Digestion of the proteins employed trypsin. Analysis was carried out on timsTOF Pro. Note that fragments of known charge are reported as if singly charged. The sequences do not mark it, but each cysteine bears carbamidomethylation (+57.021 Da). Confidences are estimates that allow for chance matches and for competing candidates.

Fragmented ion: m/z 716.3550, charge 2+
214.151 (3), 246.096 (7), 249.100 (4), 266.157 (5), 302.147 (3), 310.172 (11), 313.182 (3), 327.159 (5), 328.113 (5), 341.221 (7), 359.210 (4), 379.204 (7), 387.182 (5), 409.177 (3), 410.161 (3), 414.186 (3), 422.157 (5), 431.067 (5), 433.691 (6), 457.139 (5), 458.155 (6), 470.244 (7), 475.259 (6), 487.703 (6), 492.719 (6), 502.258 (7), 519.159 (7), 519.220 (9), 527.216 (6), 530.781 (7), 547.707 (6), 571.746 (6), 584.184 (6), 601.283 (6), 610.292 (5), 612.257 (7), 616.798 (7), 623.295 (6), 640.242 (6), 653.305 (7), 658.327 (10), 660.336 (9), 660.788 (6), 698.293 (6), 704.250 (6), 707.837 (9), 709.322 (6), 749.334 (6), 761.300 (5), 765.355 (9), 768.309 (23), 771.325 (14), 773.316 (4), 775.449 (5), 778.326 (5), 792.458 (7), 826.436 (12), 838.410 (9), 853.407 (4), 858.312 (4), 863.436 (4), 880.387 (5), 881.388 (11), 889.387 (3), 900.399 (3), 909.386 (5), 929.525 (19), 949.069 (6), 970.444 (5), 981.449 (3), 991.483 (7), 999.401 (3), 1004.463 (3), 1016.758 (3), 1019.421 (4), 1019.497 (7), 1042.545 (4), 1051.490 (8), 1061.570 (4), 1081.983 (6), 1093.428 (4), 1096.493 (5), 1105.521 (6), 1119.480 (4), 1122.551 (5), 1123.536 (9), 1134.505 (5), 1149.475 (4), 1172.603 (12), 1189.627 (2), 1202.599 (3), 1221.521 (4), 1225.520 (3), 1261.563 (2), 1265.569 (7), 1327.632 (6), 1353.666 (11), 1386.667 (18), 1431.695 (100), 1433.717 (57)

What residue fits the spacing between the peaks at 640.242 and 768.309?
The residue matching the gap of 128.067 is glutamine (Q), residue mass 128.059.

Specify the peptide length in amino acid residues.
It contains 12 residues.

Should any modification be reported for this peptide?
No.

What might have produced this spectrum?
{"NEQMHQLVAAYK": "confident"}

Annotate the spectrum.
mz,ion
310.17,y2
792.46,y7
929.53,y8
530.78,y9^2+
640.24,b5
768.31,b6
881.39,b7
1051.49,b9
1122.55,b10
775.45,y7-17
1105.52,b10-17
612.26,a5
707.84,parent-17^2+
1431.70,parent